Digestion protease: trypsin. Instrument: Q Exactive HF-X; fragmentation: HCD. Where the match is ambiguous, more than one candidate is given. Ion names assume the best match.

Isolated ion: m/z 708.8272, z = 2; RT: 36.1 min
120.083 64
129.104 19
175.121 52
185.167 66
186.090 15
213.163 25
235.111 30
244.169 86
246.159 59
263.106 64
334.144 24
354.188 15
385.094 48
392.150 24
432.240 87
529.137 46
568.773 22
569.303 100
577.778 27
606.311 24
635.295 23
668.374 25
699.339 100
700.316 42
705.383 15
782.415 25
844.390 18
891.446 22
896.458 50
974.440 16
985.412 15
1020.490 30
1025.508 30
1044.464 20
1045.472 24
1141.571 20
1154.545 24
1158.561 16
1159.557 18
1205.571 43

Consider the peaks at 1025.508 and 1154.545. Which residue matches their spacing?
The gap is 129.037, which matches glutamate (E), residue mass 129.043.

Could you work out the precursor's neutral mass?
(m/z − 1.00728) × 2 = 1415.640 Da.

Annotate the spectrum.
  175.121 y1 +R
  246.159 y2 +A
  432.240 y3 +W
  569.303 y4 +H
  668.374 y5 +V
  782.415 y6 +N
  896.458 y7 +N
  1025.508 y8 +E
  1154.545 y9 +E
  577.778 y9^2
  635.295 y10^2 +D
  263.106 b2 +FD
  392.150 b3 +E
  985.412 b8
  568.773 y9-H2O^2
  235.111 a2
  700.316 precursor-NH3^2
  120.083 immonium F

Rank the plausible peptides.
1. FDEENNVHWAR, 99%
Likely also present: VIGQEDAVNM[Oxidation]VAR, 2+, precursor 709.37. Ions: b2 213.163, y5 606.311, y6 705.383, y8 891.446, y9 1020.490, y11 1205.571